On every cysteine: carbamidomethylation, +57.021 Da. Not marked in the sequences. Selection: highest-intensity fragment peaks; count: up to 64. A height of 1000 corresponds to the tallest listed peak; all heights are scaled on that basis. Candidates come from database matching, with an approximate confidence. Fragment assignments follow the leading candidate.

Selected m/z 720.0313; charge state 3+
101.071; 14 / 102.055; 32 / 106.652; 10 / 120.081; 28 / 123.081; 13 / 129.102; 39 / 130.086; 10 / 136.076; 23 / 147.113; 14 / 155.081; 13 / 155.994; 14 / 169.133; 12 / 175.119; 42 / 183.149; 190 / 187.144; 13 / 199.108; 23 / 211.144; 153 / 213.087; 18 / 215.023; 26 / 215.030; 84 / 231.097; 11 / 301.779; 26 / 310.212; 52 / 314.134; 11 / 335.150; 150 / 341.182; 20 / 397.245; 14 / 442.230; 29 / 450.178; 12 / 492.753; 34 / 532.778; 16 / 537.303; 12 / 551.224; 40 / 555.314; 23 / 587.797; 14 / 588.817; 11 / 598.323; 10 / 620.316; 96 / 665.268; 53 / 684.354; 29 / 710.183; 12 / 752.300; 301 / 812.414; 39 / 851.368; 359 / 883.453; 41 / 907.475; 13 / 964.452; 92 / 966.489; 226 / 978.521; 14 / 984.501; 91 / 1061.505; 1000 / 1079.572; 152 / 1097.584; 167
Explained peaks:
  175.119 y1
  335.150 y2
  450.178 y3
  551.224 y4
  665.268 y5
  752.300 y6
  851.368 y7
  964.452 y8
  1061.505 y9
  587.797 y10++
  199.108 b2
  314.134 b3
  442.230 b4
  555.314 b5
  684.354 b6
  812.414 b7
  883.453 b8
  984.501 b9
  492.753 b9++
  1097.584 b10
  537.303 b5-H2O
  966.489 b9-H2O
  1079.572 b10-H2O
  588.817 b11-H2O++
  183.149 LP-CO internal
  211.144 LP internal
  213.087 PD internal
  310.212 PIV internal
  341.182 PDK internal
  397.245 PIVS internal
  101.071 Q immonium
Peptide call: TPDKLQ(+0.98)QATLPIVSNTDCR
Match probability: 90%
Other possibilities: TPDKLQQ(+0.98)ATLPIVSNTDCR (5%)
Elemental formula: C90H152N26O33S
Calculated mass: 2157.0736 Da
Precursor error: -0.7 ppm
Share of listed intensity explained: 87%
Bonds covered: 17 of 18
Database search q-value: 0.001
From protein: Chymotrypsinogen B (P00767)
Species: Bos taurus
Order not fixed by the main ion series: T1-P2

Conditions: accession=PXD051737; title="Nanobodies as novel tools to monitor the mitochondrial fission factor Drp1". Organism(s): Homo sapiens. Sample details: strain: HEK293; material: cell lysate pull-down (bound fraction); extract: nanotrap immunoprecipitation. Protease: trypsin. The data come from Q Exactive HF. These are deconvoluted peaks, so an ion of higher charge, the precursor included, can appear at its 1+ m/z.